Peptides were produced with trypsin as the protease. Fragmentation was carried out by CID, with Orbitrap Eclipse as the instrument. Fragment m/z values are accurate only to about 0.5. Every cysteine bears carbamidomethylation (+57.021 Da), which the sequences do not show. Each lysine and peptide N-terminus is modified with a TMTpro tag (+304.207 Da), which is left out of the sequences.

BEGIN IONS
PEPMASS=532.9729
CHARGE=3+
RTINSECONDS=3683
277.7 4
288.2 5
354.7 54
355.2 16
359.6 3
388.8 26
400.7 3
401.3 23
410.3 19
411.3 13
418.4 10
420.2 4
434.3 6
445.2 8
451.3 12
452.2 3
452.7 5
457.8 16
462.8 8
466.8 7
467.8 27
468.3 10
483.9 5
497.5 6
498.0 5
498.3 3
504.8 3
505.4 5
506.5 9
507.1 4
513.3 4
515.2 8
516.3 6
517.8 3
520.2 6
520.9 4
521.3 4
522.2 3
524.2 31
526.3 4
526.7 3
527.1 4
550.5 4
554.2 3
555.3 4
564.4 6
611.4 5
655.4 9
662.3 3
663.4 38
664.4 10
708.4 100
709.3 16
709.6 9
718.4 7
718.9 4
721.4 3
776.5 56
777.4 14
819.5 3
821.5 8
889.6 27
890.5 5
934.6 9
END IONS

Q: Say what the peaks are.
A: 288.2 = y2, 554.2 = y4, 611.4 = y5, 708.4 = y6, 354.7 = y6++, 821.5 = y7, 934.6 = y8, 467.8 = y8++, 564.4 = b3, 663.4 = b4, 776.5 = b5, 388.8 = b5++, 889.6 = b6, 445.2 = b6++, 655.4 = b10++, 664.4 = b4 iso1, 709.3 = y6 iso1, 777.4 = b5 iso1, 890.5 = b6 iso1

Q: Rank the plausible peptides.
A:
* SDGVLLPGHELR (high, 99%)

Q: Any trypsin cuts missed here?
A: Missed cleavages: none.

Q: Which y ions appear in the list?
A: y2, y4, y5, y6, y7 and y8.